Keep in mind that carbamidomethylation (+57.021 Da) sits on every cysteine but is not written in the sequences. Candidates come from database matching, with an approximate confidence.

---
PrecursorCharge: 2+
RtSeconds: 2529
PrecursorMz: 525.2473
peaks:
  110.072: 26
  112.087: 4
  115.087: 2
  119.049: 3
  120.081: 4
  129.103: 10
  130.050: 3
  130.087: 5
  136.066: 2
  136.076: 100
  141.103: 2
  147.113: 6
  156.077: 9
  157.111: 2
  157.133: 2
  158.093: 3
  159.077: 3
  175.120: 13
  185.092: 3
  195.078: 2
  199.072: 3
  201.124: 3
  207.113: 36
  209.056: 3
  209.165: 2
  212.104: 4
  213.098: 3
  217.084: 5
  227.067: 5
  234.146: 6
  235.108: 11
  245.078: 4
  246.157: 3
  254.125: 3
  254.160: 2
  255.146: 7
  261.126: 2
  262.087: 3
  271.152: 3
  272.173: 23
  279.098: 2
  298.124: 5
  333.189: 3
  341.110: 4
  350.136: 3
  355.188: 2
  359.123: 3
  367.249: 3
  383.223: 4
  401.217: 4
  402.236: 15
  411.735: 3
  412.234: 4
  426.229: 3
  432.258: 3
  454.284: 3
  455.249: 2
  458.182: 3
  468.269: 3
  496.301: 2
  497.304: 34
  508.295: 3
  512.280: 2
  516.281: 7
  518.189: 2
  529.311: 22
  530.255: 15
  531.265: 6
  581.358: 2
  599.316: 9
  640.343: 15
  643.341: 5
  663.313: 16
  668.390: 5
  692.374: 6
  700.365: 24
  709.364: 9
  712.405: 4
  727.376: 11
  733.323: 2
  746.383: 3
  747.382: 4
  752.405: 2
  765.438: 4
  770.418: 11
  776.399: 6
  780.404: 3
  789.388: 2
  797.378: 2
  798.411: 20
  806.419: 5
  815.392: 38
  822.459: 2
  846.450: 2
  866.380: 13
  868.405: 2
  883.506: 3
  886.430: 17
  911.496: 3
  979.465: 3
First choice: YADGIEEPR
ID confidence: 0.99
Other contenders: none found
Modified residues: none; Precursor mass error: -2.4 ppm; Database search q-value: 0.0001; Neutral mass: 1048.480 Da
Fragment annotation: immonium R-NH3 = 112.09, immonium Y = 136.08, y1-NH3 = 158.09, y1 = 175.12, a2 = 207.11, b2 = 235.11, y2-NH3 = 255.15, y2 = 272.17, b3 = 350.14, y3 = 401.22, y4 = 530.26, y5 = 643.34, y6 = 700.37, y7-H2O = 797.38, y7 = 815.39, y8 = 886.43
Likely also present: RPISADSAIM[Oxidation]NPASK, 3+, precursor 525.27. Ions: y1 = 147.11, y2 = 234.15, b2 = 254.16, b3 = 367.25, y4 = 402.24, y5 = 516.28, b6 = 640.34, y6 = 663.31, b7 = 727.38, y7 = 776.40, b8 = 798.41, b9 = 911.50

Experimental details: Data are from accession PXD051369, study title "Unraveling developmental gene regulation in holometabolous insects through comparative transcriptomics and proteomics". organism=Bombyx mori. Conditions of this sample: material: whole animal; time: pupa, day 3 post-pupation; stage: pupa. Protein cleavage by trypsin. Measured on Orbitrap Exploris 480 (HCD).